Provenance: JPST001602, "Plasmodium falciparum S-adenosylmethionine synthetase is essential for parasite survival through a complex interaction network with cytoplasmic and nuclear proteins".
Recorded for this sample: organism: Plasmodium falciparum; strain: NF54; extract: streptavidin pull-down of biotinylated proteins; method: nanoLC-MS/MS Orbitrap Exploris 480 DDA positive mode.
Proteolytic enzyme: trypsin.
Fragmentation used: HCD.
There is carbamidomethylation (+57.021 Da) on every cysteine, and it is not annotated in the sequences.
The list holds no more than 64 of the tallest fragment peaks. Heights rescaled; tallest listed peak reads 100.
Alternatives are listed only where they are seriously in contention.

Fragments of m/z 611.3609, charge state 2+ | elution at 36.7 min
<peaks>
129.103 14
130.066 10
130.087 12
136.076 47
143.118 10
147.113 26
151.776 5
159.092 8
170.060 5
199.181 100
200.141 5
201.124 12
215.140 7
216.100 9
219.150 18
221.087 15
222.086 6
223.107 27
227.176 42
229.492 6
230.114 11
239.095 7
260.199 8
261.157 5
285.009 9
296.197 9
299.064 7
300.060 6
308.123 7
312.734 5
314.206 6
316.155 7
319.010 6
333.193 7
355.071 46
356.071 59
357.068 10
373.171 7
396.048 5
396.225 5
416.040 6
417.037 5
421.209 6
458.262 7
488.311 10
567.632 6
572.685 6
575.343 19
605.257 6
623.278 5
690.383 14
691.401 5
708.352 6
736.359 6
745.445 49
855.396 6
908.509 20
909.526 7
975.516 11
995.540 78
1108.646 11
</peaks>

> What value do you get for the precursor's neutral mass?
Using (m/z − 1.00728) × 2, the mass is 1220.707 Da.

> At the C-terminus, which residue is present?
K, that is, lysine.

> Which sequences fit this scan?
{"LLSYGISDILK": 0.99}

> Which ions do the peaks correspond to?
147.113 is y1 | 260.199 is y2 | 488.311 is y4 | 575.343 is y5 | 745.445 is y7 | 908.509 is y8 | 995.540 is y9 | 1108.646 is y10 | 227.176 is b2 | 314.206 is b3 | 129.103 is y1-H2O | 130.087 is y1-NH3 | 296.197 is b3-H2O | 199.181 is a2 | 201.124 is LS internal | 308.123 is SYG internal | 373.171 is GISD internal | 421.209 is LSYG internal | 136.076 is imm(Y)

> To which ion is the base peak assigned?
The ion a2 accounts for m/z 199.181: the first 2 residues (LL), charge 1+, minus CO.